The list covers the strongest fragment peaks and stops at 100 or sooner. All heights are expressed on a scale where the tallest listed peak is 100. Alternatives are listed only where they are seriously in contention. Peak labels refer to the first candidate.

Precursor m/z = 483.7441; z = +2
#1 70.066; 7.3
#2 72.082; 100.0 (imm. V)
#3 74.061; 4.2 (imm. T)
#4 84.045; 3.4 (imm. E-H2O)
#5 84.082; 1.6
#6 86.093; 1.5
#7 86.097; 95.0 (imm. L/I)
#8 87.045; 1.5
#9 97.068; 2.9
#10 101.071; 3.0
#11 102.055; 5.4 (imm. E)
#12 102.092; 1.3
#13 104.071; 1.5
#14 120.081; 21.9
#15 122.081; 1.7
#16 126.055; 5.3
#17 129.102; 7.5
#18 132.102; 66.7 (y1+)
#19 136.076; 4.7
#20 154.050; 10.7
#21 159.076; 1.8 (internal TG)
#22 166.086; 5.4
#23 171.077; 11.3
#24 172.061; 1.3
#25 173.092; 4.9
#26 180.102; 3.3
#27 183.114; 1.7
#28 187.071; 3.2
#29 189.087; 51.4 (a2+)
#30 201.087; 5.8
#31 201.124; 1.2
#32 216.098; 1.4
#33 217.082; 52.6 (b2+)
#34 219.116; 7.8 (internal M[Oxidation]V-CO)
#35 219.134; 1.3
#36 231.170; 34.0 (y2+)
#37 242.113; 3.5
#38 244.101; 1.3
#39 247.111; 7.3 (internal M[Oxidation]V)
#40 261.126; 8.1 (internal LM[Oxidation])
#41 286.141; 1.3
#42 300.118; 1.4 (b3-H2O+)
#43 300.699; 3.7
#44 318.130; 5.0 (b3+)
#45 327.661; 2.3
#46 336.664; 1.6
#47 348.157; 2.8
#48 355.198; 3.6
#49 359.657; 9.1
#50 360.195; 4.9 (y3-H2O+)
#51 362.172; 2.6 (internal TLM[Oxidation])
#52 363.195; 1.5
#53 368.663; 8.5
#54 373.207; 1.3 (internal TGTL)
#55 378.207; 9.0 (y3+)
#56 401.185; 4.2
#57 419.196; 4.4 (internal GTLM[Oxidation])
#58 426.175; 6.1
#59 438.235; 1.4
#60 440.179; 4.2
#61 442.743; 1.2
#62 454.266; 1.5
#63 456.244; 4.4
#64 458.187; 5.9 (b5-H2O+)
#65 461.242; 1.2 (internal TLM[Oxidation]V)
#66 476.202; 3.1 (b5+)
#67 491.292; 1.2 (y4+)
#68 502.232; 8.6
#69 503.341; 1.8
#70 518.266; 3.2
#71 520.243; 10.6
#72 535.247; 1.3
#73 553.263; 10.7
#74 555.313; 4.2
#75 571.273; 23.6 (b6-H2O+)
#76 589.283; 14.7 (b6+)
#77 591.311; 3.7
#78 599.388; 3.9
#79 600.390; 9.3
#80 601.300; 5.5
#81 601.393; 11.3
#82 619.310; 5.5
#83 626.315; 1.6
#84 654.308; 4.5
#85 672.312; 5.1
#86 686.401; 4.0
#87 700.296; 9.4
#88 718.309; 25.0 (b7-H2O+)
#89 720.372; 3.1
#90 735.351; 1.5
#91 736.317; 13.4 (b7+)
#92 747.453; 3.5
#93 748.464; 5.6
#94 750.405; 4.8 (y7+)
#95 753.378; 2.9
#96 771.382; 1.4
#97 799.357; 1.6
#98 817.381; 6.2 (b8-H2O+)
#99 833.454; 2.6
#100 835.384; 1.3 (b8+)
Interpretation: SETGTLM[Oxidation]VL (0.99)
Modified residues: oxidation on M7; Formula: C40H71N9O16S; Calculated mass: 965.4739 Da; Matched intensity: 65%; From protein: Dual adapter for phosphotyrosine and 3-phosphotyrosine and 3-phosphoinositide (DAPP1, Q9UN19); Measured neutral mass: 965.474 Da; Order taken from the database: S1-E2, G4-T5

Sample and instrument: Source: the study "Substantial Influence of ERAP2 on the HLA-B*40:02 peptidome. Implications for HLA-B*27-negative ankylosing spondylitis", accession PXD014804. Source species: Homo sapiens. The analysis was done without digesting the sample with a protease. Which instrument and fragmentation? Q Exactive and HCD.